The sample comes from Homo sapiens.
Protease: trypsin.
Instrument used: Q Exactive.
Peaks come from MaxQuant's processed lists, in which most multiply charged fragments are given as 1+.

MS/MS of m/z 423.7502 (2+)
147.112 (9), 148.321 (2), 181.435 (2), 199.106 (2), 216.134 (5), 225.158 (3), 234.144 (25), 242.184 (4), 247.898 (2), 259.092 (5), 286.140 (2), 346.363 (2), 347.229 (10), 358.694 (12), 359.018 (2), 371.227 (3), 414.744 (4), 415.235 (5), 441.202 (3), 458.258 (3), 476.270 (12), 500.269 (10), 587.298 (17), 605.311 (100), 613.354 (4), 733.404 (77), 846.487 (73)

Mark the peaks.
147.112: y1; 216.134: y2-H2O; 225.158: b2-NH3; 234.144: y2; 242.184: b2; 259.092: internal EE; 347.229: y3; 358.694: y6-NH3²⁺; 371.227: b3; 414.744: parent-H2O²⁺; 415.235: parent-NH3²⁺; 458.258: y4-H2O; 476.270: y4; 500.269: b4; 587.298: y5-H2O; 605.311: y5; 613.354: b5; 733.404: y6; 846.487: parent

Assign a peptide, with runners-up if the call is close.
LKEEISK
Estimated confidence: 90%

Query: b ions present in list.
b2, b3, b4 and b5.

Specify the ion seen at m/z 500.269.
Assignment for m/z 500.269: b4, i.e. the first 4 residues (LKEE), charge 1+.